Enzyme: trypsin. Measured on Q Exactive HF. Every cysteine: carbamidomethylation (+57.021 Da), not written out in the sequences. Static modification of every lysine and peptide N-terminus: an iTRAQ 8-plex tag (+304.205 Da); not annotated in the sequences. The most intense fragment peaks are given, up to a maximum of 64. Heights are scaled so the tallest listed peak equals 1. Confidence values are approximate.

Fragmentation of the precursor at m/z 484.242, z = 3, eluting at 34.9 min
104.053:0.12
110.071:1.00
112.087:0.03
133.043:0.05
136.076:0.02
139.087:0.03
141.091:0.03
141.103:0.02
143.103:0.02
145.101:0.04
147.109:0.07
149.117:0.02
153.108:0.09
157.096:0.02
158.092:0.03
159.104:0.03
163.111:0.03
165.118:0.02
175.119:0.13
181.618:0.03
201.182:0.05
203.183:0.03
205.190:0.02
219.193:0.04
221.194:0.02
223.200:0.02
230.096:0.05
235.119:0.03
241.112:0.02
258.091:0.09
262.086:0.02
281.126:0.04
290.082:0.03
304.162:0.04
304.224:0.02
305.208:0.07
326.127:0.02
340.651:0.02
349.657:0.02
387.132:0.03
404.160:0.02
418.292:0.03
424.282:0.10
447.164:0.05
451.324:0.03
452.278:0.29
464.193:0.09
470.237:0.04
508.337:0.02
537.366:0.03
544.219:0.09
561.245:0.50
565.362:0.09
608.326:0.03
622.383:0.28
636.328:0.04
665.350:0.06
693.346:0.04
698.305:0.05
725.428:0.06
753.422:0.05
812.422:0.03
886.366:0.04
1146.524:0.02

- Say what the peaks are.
  y1 +R: 175.119
y2 +E: 304.162
y3 +C: 464.193
y4 +P: 561.245
y4 2+: 281.126
y5 +H: 698.305
y5 2+: 349.657
y7 +GM: 886.366
b1 +F: 452.278
b2 +L: 565.362
b3 +G: 622.383
b4 +M: 753.422
y1-NH3: 158.092
y3-NH3: 447.164
y4-NH3: 544.219
y5-H2O 2+: 340.651
a1: 424.282
a2: 537.366
a4: 725.428
int. PC-CO: 230.096
int. HP: 235.119
int. PC: 258.091
int. CE-CO: 262.086
int. CE: 290.082
int. GMH: 326.127
int. PCE: 387.132
M immonium: 104.053
H immonium: 110.071
R-NH3 immonium: 112.087
C(cam) immonium: 133.043

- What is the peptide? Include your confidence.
  * FLGMHPCER, 0.99

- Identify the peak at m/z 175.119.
  m/z 175.119, ion y1, the last residue (R), charge 1+.

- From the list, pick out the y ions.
  y1, y2, y3, y4, y5 and y7.

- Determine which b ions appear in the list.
  b1, b2, b3 and b4.

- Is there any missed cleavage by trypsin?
  No site was missed.